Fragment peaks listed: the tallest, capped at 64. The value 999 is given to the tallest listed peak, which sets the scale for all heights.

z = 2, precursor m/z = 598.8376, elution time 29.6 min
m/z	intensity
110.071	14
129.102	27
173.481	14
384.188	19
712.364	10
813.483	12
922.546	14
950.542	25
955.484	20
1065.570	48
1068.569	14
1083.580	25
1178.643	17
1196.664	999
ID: KLDKSQIHDI (90%)
Monoisotopic mass: 1195.6561 Da
Cleavages seen: 6 of 9
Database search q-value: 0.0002
From protein: Heat shock cognate 71 kDa protein (HSPA8, P11142)
Protein positions: 325-334
Taxon: Homo sapiens
Neutral mass: 1195.661 Da
Residues the ladder does not order: D3-K4, S5-I7
Assignments:
mz,ion
1196.664,parent
1065.570,b9
950.542,b8
955.484,y8
384.188,y3
1068.569,y9
922.546,a8
110.071,H immonium
813.483,b7
712.364,y6

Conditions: The sample was obtained from Homo sapiens. Sample conditions: run type: fraction series; strain: SK-N-MC expressing HLA-A*02:01; material: cells; health: Ewing sarcoma; treatment: untreated; extract: HLA class I peptides (bb7.2 immunoprecipitation); fraction: 4. No protease step here; the peptides were measured undigested. Mass spectrometer: Orbitrap Fusion.